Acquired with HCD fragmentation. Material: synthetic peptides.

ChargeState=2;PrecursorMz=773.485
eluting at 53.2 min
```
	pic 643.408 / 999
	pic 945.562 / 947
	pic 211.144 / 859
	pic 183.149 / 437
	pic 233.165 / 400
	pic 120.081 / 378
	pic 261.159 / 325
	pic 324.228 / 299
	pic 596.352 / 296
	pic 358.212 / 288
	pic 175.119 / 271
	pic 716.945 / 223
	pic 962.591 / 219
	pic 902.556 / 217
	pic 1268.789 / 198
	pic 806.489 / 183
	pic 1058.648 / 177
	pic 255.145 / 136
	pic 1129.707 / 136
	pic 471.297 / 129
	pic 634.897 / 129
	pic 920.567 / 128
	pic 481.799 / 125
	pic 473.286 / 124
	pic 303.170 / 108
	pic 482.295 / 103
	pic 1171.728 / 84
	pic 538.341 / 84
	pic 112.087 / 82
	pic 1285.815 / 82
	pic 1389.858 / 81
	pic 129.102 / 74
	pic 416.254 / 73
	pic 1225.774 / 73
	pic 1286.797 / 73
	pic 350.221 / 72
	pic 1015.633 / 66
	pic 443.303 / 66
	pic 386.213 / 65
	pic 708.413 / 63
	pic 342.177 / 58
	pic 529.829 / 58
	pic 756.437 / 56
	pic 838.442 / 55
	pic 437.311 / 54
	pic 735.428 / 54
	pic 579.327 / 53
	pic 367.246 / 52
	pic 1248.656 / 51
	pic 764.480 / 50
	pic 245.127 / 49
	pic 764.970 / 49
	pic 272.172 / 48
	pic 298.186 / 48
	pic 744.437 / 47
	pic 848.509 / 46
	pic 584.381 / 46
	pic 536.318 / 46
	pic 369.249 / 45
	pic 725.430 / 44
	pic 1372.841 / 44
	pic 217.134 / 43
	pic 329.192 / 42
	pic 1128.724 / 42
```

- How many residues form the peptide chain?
  14 residues.

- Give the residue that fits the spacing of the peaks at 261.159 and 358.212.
  Between the peaks lies a gap of 97.053, matching proline (P), for which the residue mass is 97.053.

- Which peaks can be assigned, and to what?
  y1 +R at 175.12, y3 +PG at 329.19, y4 +G at 386.21, y6 +PL at 596.35, y9 +PLR at 962.59, y9++ at 481.80, y10++ +L at 538.34, y12 +PL at 1285.82, y12++ at 643.41, y13++ +F at 716.95, b2 +LF at 261.16, b3 +P at 358.21, b4 +L at 471.30, b5 +L at 584.38, y6-NH3 at 579.33, y7-NH3 at 735.43, y8-NH3 at 848.51, y9-NH3 at 945.56, y9-NH3++ at 473.29, y10-NH3 at 1058.65, y10-NH3++ at 529.83, y11-NH3 at 1171.73, y12-NH3 at 1268.79, y12-NH3++ at 634.90, a2 at 233.17, a4 at 443.30, precursor-H2O++ at 764.48, precursor-NH3++ at 764.97, internal PL-CO at 183.15, internal PL at 211.14, internal FP-CO at 217.13, internal FP at 245.13, internal PLL at 324.23, internal PLR at 367.25, internal LLPL at 437.31, R-NH3 immonium at 112.09, F immonium at 120.08

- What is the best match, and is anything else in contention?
  LFPLLPLRPLGPGR
Assignment confidence: high

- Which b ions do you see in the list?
  b2, b3, b4 and b5.

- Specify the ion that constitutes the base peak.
  Ion y12++ is the peak at m/z 643.408: the last 12 residues (PLLPLRPLGPGR), charge 2+.